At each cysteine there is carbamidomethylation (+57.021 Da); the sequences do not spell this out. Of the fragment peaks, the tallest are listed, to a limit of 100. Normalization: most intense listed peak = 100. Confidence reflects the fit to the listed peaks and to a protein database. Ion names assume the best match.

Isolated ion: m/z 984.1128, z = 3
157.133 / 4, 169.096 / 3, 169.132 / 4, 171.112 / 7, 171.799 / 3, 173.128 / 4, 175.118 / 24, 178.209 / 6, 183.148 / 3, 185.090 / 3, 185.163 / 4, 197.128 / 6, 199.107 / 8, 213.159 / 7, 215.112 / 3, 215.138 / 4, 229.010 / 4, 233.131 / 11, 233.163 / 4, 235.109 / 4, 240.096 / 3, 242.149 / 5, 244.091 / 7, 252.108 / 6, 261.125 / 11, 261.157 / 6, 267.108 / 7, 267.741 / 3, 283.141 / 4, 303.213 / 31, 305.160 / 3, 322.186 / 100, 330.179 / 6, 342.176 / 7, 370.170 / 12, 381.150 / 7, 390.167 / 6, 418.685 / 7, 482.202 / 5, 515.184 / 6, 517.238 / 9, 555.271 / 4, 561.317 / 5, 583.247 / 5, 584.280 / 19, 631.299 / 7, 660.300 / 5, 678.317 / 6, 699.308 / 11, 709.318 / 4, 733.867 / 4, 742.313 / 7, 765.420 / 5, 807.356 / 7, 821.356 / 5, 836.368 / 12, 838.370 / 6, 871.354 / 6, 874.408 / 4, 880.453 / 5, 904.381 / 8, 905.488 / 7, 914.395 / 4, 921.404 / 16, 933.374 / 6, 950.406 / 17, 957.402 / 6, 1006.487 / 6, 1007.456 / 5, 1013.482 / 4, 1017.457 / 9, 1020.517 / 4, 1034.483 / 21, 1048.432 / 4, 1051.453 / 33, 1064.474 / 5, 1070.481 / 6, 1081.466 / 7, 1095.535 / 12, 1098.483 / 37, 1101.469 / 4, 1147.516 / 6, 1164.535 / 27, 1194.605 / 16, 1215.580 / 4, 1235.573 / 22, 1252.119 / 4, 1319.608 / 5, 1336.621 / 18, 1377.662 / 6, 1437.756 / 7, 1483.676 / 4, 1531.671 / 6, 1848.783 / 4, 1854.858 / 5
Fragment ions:
175.118	y1
322.186	y2
584.280	y4
699.308	y5
836.368	y6
418.685	y6 2+
950.406	y7
1051.453	y8
1164.535	y9
1235.573	y10
1336.621	y11
1483.676	y12
261.125	b2
390.167	b3
742.313	b6
871.354	b7
1098.483	b9
305.160	y2-NH3
933.374	y7-NH3
1147.516	y9-NH3
660.300	y11-NH3 2+
197.128	b2-CH4SO
678.317	b6-CH4SO
807.356	b7-CH4SO
921.404	b8-CH4SO
1034.483	b9-CH4SO
233.131	a2
1070.481	a9
171.112	internal PT-CO
199.107	internal PT
215.138	internal LT
244.091	internal EN
252.108	internal NH
267.108	internal HE
370.170	internal PTGN
381.150	internal NHE
515.184	internal HDFD
517.238	internal PTGNF
Peptide matches: {"M(+15.99)LETNHENIPTGNFTALTNHDFDFR": "99%"}
Modifications: oxidation on M1
Formula: C128H188N36O43S
Calculated mass: 2949.3352 Da
Error: -6.3 ppm
Share of listed intensity explained: 62%
Backbone bonds with an ion: 16 of 24
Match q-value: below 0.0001
Taxon: Flavobacterium johnsoniae
Residues whose order the peaks leave open: M1-L2, T4-H6, N8-I9, P10-N13, F22-D23

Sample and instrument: The sample analysed here came from Flavobacterium johnsoniae UW101. Experimental condition: strain: UW101; material: soluble fraction; extract: SDS-PAGE gel bands, trypsin digest. enzyme=trypsin. Mass spectrometer: Orbitrap Fusion Lumos.